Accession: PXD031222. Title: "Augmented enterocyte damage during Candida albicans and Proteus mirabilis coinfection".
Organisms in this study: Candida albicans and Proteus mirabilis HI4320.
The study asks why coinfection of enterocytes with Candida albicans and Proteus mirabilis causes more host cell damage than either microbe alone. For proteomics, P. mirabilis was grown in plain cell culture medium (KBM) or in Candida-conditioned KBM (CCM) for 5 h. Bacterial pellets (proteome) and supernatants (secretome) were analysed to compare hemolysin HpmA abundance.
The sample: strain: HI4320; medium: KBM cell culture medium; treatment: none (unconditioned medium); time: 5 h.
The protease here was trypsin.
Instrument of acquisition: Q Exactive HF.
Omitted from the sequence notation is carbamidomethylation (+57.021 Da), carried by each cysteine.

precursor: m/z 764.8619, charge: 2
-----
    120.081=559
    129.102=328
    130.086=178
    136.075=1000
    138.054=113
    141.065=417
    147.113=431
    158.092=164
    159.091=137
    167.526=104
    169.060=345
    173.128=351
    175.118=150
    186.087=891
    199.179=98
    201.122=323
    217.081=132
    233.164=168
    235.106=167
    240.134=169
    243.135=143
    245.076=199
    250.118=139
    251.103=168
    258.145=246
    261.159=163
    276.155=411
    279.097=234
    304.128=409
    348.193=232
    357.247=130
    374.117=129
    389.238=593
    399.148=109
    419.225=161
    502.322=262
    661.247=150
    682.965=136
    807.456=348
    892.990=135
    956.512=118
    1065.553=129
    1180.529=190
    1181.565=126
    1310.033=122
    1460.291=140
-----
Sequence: ANYDEEASFILEK
Chance of being right: 99%
Formula: C68H101N15O25 | Mass error: -0.0 ppm | Bond coverage: 7 of 12 | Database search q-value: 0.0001 | Precursor neutral mass: 1527.709 Da
Identified fragments: 120.081 (immonium F); 129.102 (y1-H2O+); 130.086 (y1-NH3+); 136.075 (immonium Y); 147.113 (y1+); 158.092 (a2+); 169.060 (b2-NH3+); 186.087 (b2+); 217.081 (int(DE-CO)); 233.164 (int(FI-CO)); 235.106 (int(SF)); 243.135 (int(LE)); 245.076 (int(DE)); 251.103 (int(YD-CO)); 258.145 (y2-H2O+); 261.159 (int(FI)); 276.155 (y2+); 279.097 (int(YD)); 348.193 (int(SFI)); 374.117 (int(DEE)); 389.238 (y3+); 419.225 (int(ASFI)); 502.322 (y4+); 807.456 (y7+); 1065.553 (y9+)